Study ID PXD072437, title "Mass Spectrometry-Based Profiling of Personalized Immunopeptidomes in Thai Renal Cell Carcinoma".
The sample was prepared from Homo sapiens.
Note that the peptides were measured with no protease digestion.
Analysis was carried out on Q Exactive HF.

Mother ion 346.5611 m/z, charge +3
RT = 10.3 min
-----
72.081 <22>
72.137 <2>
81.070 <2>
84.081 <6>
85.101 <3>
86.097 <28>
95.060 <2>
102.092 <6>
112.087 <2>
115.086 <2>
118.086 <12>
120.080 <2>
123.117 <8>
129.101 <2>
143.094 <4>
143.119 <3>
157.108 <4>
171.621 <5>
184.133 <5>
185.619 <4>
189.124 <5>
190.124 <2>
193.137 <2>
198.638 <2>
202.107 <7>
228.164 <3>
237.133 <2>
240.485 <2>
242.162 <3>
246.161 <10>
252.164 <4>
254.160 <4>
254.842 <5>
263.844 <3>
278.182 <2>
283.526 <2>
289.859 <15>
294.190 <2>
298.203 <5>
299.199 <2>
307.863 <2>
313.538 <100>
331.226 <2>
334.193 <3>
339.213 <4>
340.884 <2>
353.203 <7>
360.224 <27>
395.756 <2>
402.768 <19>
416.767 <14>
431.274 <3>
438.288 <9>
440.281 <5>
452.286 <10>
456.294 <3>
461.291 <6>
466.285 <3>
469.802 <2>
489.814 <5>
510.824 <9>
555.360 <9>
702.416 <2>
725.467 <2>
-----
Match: RRGLPRLAV, 99%
PTMs: none | Precursor error: -0.3 ppm | Cleavages seen: 5 of 8 | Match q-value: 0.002 | Protein match: Interferon-stimulated gene 20 kDa protein (ISG20, Q96AZ6) | Position in protein: 171-179 | Residues the ladder does not order: P5-L7
Fragment matches: 86.097 [imm(L/I)], 360.224 [b6-NH3²⁺], 72.081 [imm(V)], 416.767 [b7-NH3²⁺], 118.086 [y1], 452.286 [b8-NH3²⁺], 438.288 [PRLA internal], 555.360 [y5], 353.203 [b3-NH3], 189.124 [y2], 185.619 [b3²⁺], 157.108 [b2²⁺], 466.285 [b4-NH3], 242.162 [b4²⁺], 340.884 [parent-NH3³⁺], 725.467 [y7], 278.182 [y5²⁺], 112.087 [imm(R-NH3)]